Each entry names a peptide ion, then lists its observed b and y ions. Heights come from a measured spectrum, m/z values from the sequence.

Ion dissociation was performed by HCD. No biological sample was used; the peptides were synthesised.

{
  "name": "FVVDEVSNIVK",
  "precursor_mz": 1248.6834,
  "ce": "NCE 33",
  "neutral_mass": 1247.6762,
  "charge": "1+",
  "m_z": [590.282,560.340,1003.509,689.350,247.144,461.239,890.425,473.308,776.383,788.451,659.409,246.181,903.478,346.213,1002.547,359.265,147.113,1102.578],
  "height": [100,93,64,55,37,33,32,31,31,29,27,21,20,19,15,9,5,5],
  "ion": ["b5","y5","b9","b6","b2","b4","b8","y4","b7","y7","y6","y2","y8","b3","y9","y3","y1","b10"]
}

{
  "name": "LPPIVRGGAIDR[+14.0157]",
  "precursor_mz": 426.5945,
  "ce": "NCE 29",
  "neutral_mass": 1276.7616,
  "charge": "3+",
  "m_z": [534.320,582.846,189.135,211.144,485.793,429.251,602.326],
  "height": [100,11,6,5,5,3,1],
  "ion": ["y10^2+","y11^2+","y1","b2","y9^2+","y8^2+","y6"]
}

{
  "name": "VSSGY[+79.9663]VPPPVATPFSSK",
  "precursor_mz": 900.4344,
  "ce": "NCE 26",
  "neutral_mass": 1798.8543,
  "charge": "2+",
  "m_z": [1127.609,673.259,574.191,564.308,1030.557,565.298,1226.678,666.346,737.383,770.312,933.504,321.177,807.384,1134.523,1235.571],
  "height": [100,33,27,13,12,8,8,4,4,4,4,1,1,1,1],
  "ion": ["y11","b6","b5","y11^2+","y10","y5","y12","y6","y7","b7","y9","y3","y15^2+","b11","b12"]
}

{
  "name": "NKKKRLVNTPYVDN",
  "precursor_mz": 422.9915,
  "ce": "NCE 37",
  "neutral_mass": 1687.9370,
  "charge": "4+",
  "m_z": [541.843,133.061,491.319,590.370,671.901,248.088,361.565,243.145,434.298,393.916,981.632,1082.679,867.589,328.222,768.520,186.124],
  "height": [100,79,28,26,17,16,14,11,10,8,5,5,4,3,3,2],
  "ion": ["b9^2+","y1","b8^2+","b10^2+","b11^2+","y2","b9^3+","b2","b7^2+","b10^3+","b8","b9","b7","b5^2+","b6","b3^2+"]
}

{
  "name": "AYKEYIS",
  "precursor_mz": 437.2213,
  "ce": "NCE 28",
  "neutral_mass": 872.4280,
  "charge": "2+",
  "m_z": [655.309,106.050,639.335,492.245,768.393,235.108,802.398,363.203,219.134,328.158],
  "height": [100,61,39,24,16,10,10,9,8,2],
  "ion": ["b5","y1","y5","b4","b6","b2","y6","b3","y2","b5^2+"]
}